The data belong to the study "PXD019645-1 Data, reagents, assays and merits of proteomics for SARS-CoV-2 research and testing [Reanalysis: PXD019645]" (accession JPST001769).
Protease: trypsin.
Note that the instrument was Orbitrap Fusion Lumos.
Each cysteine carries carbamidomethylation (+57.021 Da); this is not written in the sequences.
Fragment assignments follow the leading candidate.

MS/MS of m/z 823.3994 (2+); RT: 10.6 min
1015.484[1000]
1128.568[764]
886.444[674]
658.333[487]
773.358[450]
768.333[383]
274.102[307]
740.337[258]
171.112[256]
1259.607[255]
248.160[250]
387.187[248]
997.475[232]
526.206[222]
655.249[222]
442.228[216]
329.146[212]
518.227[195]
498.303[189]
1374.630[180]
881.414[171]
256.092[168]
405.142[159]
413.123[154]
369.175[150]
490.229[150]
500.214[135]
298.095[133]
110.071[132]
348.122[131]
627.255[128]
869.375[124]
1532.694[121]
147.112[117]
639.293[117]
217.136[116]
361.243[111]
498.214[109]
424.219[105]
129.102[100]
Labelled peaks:
- immonium H, 110.071
- y1-H2O, 129.102
- y1, 147.112
- b2, 171.112
- y2, 248.160
- internal GTD-H2O, 256.092
- internal GTD, 274.102
- internal CH, 298.095
- internal TDM, 348.122
- y3, 361.243
- b4-H2O, 369.175
- b4, 387.187
- internal GTDM, 405.142
- internal DCH, 413.123
- a5, 490.229
- y4, 498.303
- b5-H2O, 500.214
- b5, 518.227
- internal LDCH, 526.206
- y5, 658.333
- y6, 773.358
- y7, 886.444
- y8-H2O, 997.475
- y8, 1015.484
- y9, 1128.568
- y10, 1259.607
- y11, 1374.630
- y13, 1532.694
ID: IGTDMLELDCHITK (confidence 99%)
PTMs: only the fixed ones | Monoisotopic mass: 1644.7851 Da | Mass error: -0.5 ppm | Cleavages seen: 13 of 13 | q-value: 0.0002 | Order not fixed by the main ion series: none